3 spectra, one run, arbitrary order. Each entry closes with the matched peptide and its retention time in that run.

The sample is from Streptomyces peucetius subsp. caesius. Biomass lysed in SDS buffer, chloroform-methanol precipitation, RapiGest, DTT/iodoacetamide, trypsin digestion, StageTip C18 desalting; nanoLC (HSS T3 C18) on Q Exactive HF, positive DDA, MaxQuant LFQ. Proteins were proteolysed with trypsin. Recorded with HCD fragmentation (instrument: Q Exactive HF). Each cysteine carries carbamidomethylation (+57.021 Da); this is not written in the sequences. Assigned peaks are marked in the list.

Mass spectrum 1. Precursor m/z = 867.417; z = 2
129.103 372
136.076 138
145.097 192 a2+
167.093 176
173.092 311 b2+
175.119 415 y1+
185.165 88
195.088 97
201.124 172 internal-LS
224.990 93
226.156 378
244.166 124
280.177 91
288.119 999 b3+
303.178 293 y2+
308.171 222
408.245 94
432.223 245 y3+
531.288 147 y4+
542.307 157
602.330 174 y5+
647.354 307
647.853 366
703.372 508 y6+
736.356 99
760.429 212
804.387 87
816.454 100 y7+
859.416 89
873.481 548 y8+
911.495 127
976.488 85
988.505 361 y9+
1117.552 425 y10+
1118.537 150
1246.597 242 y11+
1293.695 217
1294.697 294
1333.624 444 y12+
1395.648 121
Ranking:
* TADLSEEDGITAVEQR | 99%
tR = 37.3 min

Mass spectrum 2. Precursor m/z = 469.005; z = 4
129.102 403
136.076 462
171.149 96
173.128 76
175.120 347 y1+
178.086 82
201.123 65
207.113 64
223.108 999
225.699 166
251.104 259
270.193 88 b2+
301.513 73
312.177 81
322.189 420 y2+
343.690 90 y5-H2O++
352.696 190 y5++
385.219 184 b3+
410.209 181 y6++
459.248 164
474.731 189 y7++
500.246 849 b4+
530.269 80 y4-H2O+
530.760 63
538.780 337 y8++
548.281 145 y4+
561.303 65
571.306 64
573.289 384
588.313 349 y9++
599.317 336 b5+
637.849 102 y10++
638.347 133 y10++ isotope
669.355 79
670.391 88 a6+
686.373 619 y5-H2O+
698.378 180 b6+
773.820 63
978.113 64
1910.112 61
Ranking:
* RLN(+0.98)DVVVKEDRPEFR | 99%
tR = 31.0 min

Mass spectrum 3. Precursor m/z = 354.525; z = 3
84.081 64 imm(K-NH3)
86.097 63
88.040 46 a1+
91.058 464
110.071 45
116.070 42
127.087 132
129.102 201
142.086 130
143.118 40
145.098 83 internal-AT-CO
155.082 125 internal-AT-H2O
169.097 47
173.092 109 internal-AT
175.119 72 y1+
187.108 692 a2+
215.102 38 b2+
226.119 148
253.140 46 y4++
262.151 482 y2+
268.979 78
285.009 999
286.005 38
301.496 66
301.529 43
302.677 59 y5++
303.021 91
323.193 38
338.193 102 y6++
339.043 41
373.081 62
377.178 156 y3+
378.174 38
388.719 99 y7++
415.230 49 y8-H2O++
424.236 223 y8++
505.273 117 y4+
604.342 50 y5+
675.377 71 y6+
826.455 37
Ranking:
* DVATAVKN(+0.98)SR | 99%
tR = 17.5 min